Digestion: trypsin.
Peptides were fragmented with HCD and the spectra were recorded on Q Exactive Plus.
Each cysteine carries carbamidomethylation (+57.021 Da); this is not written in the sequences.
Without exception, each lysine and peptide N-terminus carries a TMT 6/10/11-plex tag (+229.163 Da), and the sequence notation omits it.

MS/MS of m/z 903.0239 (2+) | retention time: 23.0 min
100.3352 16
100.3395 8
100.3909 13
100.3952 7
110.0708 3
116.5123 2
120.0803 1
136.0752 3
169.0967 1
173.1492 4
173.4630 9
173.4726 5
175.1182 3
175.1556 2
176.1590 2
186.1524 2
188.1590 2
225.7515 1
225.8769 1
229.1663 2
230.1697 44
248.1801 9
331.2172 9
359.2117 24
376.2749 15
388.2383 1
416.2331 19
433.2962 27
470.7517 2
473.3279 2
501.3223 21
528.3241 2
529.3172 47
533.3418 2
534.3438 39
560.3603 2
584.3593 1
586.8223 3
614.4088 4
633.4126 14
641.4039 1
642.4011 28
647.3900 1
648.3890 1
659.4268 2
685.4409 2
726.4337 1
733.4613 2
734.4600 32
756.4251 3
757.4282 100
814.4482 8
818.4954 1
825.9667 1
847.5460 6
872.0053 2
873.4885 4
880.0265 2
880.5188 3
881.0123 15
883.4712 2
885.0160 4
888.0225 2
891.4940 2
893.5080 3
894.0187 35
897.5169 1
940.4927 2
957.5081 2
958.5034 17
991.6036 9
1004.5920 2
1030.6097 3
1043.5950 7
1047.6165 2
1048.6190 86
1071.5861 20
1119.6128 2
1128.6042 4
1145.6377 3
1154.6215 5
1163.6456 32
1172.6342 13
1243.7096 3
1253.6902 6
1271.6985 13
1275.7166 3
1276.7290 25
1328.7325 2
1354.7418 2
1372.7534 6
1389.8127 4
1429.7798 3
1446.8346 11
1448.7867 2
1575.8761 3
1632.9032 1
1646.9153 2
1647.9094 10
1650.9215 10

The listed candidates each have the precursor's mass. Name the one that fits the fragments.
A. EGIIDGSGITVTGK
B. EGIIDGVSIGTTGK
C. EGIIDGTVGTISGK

A fits best.

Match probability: 99%
Peak assignments: cleaved tag 230.1697, a1 331.2172, b1 359.2117, y1 376.2749, a2 388.2383, b2 416.2331, y2 433.2962, a3 501.3223, b3 529.3172, y3 534.3438, a4 614.4088, y4 633.4126, b4 642.4011, y5 734.4600, b5 757.4282, b6 814.4482, y6 847.5460, b7-H2O 883.4712, precursor-H2O++ 894.0187, b8-H2O 940.4927, b8 958.5034, y8 991.6036, y9-H2O 1030.6097, a9 1043.5950, y9 1048.6190, b9 1071.5861, y10-H2O 1145.6377, b10-H2O 1154.6215, y10 1163.6456, b10 1172.6342, a11 1243.7096, b11-H2O 1253.6902, b11 1271.6985, y11 1276.7290, b12-H2O 1354.7418, b12 1372.7534, y12 1389.8127, b13 1429.7798, y13 1446.8346